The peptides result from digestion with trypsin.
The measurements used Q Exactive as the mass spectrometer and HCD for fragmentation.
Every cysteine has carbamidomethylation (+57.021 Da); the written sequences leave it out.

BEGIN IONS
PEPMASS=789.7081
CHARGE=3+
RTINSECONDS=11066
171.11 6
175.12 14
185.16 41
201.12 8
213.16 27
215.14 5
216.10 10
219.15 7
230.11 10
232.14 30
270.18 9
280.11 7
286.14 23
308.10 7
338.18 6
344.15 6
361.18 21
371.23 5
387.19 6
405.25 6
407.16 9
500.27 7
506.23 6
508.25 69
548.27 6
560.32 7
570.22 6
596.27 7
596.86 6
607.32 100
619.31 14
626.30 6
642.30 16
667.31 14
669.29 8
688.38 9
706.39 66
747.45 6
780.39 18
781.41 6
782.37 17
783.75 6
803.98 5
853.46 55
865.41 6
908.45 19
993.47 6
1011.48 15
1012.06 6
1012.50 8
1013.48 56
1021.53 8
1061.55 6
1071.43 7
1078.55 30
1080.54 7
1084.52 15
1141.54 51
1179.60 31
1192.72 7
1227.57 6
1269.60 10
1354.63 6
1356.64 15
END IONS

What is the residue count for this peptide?
Length: 21 residues.

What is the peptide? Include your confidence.
- IVGYDAYTQSQGACFVVFEGR (99%)

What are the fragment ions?
y1+ 175.12
a2+ 185.16
b2+ 213.16
internal-QS 216.10
internal-TQ 230.11
y2+ 232.14
b3+ 270.18
internal-CF-CO 280.11
internal-CF 308.10
y3-NH3+ 344.15
y3+ 361.18
y4+ 508.25
b5+ 548.27
y5+ 607.32
b6+ 619.31
y11-H2O++ 626.30
y6-H2O+ 688.38
y6+ 706.39
b7+ 782.37
y7+ 853.46
b8-H2O+ 865.41
b9-H2O+ 993.47
b9+ 1011.48
y8+ 1013.48
y9+ 1084.52
y10+ 1141.54
y11+ 1269.60
b13+ 1354.63
y12+ 1356.64
Apparently also in the isolation window: GLDLTGLQIAEEYR [z=2] - b2+ 171.11, b3+ 286.14, y2+ 338.18, b5+ 500.27, y4+ 596.27, y5+ 667.31, y6+ 780.39, y7+ 908.45, y8+ 1021.53, y9+ 1078.55, y10+ 1179.60